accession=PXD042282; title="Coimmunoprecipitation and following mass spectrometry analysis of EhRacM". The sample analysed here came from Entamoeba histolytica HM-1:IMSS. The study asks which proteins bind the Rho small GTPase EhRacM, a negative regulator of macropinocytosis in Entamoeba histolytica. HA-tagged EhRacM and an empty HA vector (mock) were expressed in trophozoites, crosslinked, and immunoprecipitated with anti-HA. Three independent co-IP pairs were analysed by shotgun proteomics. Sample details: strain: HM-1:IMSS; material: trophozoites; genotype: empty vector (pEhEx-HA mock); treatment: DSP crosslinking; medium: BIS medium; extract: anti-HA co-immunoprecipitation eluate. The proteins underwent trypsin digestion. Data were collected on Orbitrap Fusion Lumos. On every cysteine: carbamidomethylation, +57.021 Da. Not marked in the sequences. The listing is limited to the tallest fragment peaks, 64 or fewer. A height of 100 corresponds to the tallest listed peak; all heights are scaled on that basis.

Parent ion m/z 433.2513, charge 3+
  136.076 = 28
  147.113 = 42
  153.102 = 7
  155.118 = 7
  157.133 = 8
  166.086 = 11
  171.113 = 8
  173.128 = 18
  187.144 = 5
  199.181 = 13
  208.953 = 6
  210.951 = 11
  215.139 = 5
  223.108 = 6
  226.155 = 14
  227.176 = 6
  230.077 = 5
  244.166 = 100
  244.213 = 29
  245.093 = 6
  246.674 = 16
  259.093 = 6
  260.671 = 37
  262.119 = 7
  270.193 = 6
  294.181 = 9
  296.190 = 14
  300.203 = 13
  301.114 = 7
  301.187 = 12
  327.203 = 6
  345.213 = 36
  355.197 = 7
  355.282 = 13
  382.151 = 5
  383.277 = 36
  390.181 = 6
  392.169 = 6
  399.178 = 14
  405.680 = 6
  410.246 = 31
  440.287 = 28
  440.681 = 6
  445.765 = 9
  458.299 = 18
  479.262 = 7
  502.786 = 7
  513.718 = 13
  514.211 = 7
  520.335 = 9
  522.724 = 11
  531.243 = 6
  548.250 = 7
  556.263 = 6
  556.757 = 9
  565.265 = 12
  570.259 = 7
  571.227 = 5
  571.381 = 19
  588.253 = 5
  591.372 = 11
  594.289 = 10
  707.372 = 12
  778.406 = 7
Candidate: RLLHALDANFK, secure
Mods: none | Chemical formula: C59H96N18O15 | Mass error: +1.4 ppm | Share of listed intensity explained: 31% | Cleavages seen: 9 of 10 | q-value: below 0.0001 | Protein: Methionine aminopeptidase 2 (EHI_126880, C4LWW4) | Protein's organism: Entamoeba histolytica
Peak assignments:
y1+	147.11
b4++	260.67
b3+	383.28
b7++	410.25
b5++	296.19
a3+	355.28
y6+	707.37
b5+	591.37
y5+	594.29
b8++	445.77
y2+	294.18
b4+	520.34
y4+	479.26
b9++	502.79
y7+	778.41
internal-DAN	301.11
b2+	270.19